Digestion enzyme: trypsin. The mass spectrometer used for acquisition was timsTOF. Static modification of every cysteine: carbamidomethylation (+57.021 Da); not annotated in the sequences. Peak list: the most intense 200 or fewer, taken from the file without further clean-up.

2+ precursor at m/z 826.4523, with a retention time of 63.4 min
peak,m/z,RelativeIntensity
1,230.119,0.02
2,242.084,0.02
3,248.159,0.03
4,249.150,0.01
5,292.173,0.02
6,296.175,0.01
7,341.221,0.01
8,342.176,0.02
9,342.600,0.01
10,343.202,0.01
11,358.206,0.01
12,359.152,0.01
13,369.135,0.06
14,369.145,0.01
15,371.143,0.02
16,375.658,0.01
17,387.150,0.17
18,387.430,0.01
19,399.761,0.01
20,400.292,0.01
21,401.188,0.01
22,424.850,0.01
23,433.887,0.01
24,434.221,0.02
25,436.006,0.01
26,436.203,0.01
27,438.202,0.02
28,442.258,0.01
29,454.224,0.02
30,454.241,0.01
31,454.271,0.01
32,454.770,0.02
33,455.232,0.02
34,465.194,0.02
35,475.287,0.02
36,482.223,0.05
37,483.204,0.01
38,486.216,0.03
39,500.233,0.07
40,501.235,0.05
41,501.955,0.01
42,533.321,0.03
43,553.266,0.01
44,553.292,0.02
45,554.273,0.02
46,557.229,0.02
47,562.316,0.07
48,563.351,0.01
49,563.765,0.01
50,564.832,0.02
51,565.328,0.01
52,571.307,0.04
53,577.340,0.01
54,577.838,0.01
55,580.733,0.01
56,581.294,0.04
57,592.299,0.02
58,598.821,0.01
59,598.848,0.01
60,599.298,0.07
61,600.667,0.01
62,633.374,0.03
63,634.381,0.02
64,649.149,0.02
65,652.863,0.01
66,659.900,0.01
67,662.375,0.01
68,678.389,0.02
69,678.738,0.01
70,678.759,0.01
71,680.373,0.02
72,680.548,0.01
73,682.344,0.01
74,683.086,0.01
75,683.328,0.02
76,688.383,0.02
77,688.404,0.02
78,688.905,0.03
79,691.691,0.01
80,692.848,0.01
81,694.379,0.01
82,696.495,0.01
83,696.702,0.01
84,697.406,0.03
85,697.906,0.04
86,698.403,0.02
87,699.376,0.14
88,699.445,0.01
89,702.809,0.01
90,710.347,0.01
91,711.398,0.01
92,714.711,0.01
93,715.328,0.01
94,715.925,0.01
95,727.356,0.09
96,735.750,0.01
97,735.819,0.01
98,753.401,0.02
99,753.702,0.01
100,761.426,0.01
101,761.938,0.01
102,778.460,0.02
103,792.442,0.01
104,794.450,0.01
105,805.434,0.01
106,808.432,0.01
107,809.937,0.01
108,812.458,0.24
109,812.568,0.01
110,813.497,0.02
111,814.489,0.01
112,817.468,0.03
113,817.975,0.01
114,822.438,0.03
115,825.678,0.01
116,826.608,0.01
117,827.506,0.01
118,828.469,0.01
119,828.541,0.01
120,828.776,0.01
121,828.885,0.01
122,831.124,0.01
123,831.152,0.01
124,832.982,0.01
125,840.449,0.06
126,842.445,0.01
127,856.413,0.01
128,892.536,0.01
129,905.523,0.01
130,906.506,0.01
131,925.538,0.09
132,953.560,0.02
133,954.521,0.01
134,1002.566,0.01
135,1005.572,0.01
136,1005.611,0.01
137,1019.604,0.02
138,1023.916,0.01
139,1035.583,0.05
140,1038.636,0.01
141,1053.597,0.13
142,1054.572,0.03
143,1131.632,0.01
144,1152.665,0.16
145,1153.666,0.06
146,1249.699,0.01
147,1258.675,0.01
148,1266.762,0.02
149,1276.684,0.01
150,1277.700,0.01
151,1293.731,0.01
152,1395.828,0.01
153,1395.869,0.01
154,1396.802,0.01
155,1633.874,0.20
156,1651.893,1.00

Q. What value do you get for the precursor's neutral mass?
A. Mass (neutral) 1650.890 Da, computed as (m/z − 1.00728) × 2.

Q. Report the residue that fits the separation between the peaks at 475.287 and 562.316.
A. The peaks are 87.029 apart, matching serine (S) with residue mass 87.032.

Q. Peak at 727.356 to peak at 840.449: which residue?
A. The spacing comes out at 113.093. That corresponds to leucine or isoleucine (L/I), residue mass 113.084.

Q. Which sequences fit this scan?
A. EEQIVQLLHSVQTK
Confidence in the match: 0.99

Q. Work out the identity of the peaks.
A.
y2	248.16
y4	475.29
y5	562.32
y6	699.38
y7	812.46
y8	925.54
y9	1053.60
y10	1152.67
y11++	633.37
y12++	697.41
y13++	761.94
b3	387.15
b4	500.23
b5	599.30
b6	727.36
b7	840.45
b11	1276.68
b13++	753.40
y3-H2O	358.21
y6-NH3	682.34
y7-H2O	794.45
y8-H2O++	454.27
y9-H2O	1035.58
y12-H2O++	688.40
b3-H2O	369.14
b4-H2O	482.22
b4-NH3	483.20
b5-H2O	581.29
b7-H2O	822.44
b11-H2O	1258.68
a3	359.15
a5	571.31
p	1651.89
y12-H2O++ isotope	688.91
y12++ isotope	697.91
y12++ 2nd isotope	698.40
y10 isotope	1153.67

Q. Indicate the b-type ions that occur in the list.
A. b3, b4, b5, b6, b7, b11 and b13.

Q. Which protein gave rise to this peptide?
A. ATP-dependent DNA/RNA helicase DHX36 (DHX36, Q05B79), residues 95 to 108.

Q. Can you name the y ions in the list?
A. y2, y4, y5, y6, y7, y8, y9, y10, y11, y12 and y13.

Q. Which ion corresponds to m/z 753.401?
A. The signal at m/z 753.401 corresponds to b13++, namely the first 13 residues (EEQIVQLLHSVQT), charge 2+.